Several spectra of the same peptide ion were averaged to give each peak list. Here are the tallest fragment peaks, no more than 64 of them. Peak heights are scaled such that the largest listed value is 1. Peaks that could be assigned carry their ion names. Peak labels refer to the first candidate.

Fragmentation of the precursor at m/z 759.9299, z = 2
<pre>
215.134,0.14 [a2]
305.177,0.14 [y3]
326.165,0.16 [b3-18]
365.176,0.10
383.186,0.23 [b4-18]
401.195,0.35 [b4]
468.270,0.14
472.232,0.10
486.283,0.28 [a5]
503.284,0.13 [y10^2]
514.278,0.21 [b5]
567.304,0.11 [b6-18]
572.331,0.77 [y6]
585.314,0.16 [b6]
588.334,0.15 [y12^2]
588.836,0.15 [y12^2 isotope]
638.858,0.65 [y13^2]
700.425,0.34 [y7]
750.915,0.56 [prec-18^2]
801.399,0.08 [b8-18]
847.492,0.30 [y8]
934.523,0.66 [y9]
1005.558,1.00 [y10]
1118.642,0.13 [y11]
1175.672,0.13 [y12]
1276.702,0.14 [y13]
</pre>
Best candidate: EITGIASFKPAVSAK
Certainty: 99%
Calculated monoisotopic mass: 1517.8453 Da

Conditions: Derived from Zea mays. Precursor fragmentation: CID.